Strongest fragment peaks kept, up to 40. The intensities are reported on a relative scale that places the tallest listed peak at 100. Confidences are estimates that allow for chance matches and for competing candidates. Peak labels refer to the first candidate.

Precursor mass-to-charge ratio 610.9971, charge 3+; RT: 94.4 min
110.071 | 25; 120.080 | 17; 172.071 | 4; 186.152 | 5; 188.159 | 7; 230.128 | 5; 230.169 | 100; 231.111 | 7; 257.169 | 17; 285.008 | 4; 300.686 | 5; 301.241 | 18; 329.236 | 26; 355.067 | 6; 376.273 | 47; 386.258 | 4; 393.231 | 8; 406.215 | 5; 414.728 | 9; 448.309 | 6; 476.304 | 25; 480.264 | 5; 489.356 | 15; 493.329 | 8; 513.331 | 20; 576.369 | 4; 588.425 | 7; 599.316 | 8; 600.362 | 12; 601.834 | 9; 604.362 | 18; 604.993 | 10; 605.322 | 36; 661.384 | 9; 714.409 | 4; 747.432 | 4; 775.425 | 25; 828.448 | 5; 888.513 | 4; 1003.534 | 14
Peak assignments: {"y1+": 376.273, "y2+": 513.331, "y2++": 257.169, "y3+": 600.362, "y3++": 300.686, "y4+": 714.409, "y5+": 828.448, "y5++": 414.728, "b1+": 329.236, "b2+": 476.304, "b3+": 604.362, "b4+": 661.384, "b5+": 775.425, "b6+": 888.513, "b7+": 1003.534, "y5-NH3++": 406.215, "a1+": 301.241, "a2+": 448.309, "a3+": 576.369, "a5+": 747.432, "parent-H2O+++": 604.993, "parent-NH3+++": 605.322, "int GN": 172.071, "immonium H": 110.071, "immonium F": 120.080, "cleaved tag": 230.169}
Potential peptides:
1. (+229.16)-VFQGNLDNNSHK(+229.16) (confidence 99%)
Modified residues: a TMT 6/10/11-plex tag on the N-terminus and a TMT 6/10/11-plex tag on K12
Molecular formula: C74[13C]8H129N21[15N]2O24
Intensity explained: 83%

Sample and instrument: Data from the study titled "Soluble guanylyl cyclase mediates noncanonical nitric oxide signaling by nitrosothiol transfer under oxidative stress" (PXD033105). Species in the dataset: Mus musculus and Rattus norvegicus. Peptides were produced with trypsin as the protease. What were the spectra measured on? Q Exactive HF.